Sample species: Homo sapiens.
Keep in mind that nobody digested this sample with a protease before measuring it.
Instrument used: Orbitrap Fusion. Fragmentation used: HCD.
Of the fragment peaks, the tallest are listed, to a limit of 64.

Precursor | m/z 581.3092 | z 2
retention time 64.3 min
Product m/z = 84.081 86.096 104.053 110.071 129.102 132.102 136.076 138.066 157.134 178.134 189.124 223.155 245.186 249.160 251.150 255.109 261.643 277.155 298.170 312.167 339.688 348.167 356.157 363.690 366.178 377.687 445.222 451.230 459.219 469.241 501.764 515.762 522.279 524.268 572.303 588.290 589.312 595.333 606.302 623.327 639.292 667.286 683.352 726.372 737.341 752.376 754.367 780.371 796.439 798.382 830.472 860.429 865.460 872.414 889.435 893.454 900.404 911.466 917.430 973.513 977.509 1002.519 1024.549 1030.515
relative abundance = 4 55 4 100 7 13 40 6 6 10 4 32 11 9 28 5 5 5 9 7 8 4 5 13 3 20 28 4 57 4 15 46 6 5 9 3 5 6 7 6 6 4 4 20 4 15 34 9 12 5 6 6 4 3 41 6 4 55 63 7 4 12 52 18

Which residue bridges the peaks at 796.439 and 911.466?
The difference is 115.027, which corresponds to aspartate (D), residue mass 115.027.

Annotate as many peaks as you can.
132.102 y1 +L
245.186 y2 +L
796.439 y6
911.466 y7 +D
1024.549 y8 +L
251.150 b2 +HL
366.178 b3 +D
522.279 b4 +R
261.643 b4++
623.327 b5 +T
312.167 b5++
754.367 b6 +M
377.687 b6++
917.430 b7 +Y
459.219 b7++
1030.515 b8 +L
515.762 b8++
893.454 y7-H2O
348.167 b3-H2O
606.302 b5-NH3
737.341 b6-NH3
900.404 b7-NH3
223.155 a2
595.333 a5
726.372 a6
889.435 a7
1002.519 a8
572.303 prec-H2O++
249.160 YL-CO internal
277.155 YL internal
86.096 imm(L/I)
104.053 imm(M)
110.071 imm(H)
136.076 imm(Y)

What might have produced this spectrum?
HLDRTMYLL
Assignment confidence: 0.99

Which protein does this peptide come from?
Coatomer subunit beta' (COPB2, P35606), residues 556 to 564.